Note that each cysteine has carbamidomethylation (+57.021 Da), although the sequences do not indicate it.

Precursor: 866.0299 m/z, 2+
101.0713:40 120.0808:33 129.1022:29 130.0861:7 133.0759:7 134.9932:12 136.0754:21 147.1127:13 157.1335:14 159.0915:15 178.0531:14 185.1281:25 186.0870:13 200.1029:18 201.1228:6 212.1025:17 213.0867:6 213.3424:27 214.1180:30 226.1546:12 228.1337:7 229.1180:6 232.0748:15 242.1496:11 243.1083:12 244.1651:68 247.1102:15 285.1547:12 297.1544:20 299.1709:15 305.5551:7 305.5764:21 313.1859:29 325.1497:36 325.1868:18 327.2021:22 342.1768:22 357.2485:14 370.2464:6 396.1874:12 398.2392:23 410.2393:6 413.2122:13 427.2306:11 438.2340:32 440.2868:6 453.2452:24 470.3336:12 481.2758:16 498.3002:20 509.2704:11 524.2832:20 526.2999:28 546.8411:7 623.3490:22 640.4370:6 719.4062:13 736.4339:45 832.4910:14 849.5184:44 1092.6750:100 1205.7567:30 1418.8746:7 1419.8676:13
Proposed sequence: IAQGGVLPNIQAVLLPK
Est. probability: 99%
Other contenders: none close
Calculated monoisotopic mass: 1730.0454 Da | Share of listed intensity explained: 58% | Bonds covered: 11 of 16 | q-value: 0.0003 | Neutral mass: 1730.045 Da | Stretches of unproven order: I1-A2, N9-Q11, A12-V13
Annotated peaks: 147.1127 y1; 244.1651 y2; 357.2485 y3; 470.3336 y4; 640.4370 y6; 1092.6750 y10; 546.8411 y10^2; 1205.7567 y11; 1418.8746 y14; 185.1281 b2; 313.1859 b3; 427.2306 b5; 526.2999 b6; 736.4339 b8; 129.1022 y1-H2O; 130.0861 y1-NH3; 226.1546 y2-H2O; 509.2704 b6-NH3; 719.4062 b8-NH3; 157.1335 a2; 498.3002 a6; 214.1180 int GGV; 243.1083 int QGG; 299.1709 int QAV; 325.1868 int LPN; 327.2021 int GGVL; 342.1768 int QGGV; 453.2452 int PNIQ; 524.2832 int PNIQA; 623.3490 int PNIQAV; 101.0713 Imm-Q

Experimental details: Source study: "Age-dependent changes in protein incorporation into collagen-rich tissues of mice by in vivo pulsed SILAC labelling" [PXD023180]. The sample was prepared from Mus musculus. Experimental condition: treatment: pulsed SILAC heavy lysine diet. Protease: trypsin. Fragmentation: HCD.